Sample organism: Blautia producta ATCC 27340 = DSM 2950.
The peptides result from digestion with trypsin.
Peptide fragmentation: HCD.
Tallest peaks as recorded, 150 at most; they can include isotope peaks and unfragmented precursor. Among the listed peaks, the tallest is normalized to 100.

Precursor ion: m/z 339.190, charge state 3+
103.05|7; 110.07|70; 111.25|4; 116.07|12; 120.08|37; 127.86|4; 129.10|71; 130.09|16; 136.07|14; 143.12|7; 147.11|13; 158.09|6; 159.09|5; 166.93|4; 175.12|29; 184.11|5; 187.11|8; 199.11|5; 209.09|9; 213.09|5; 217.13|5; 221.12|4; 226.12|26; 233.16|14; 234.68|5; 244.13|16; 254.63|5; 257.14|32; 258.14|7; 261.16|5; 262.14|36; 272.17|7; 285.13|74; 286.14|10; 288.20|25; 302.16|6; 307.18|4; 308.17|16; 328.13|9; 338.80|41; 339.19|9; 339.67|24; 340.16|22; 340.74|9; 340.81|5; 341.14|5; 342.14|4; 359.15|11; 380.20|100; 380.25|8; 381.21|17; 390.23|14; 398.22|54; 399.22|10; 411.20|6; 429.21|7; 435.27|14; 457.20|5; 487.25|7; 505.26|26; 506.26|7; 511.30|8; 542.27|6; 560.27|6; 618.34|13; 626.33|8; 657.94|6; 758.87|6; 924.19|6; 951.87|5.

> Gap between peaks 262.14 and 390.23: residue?
A gap of 128.09 fits lysine (K), residue mass 128.09.

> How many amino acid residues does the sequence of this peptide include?
Length: 8 residues.

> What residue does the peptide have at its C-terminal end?
Lysine (K)

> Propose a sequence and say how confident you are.
HFLLDKDK (confidence 99%)

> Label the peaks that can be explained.
110.07 → Imm-H
120.08 → Imm-F
129.10 → y1-H2O
130.09 → y1-NH3
147.11 → y1
187.11 → y3-NH3++
233.16 → internal-FL-CO
244.13 → y2-H2O
257.14 → a2
258.14 → a2 iso1
261.16 → internal-FL
262.14 → y2
285.13 → b2
286.14 → b2 iso1
339.19 → prec+++
359.15 → internal-DKD
380.20 → b3-H2O
381.21 → b3-H2O iso1
390.23 → y3
398.22 → b3
399.22 → b3 iso1
487.25 → y4-H2O
505.26 → y4
506.26 → y4 iso1
511.30 → b4
618.34 → y5

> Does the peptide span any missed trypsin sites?
The peptide has 1, after K6.

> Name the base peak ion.
That peak, m/z 380.20, is b3-H2O: the first 3 residues (HFL), charge 1+ after loss of water.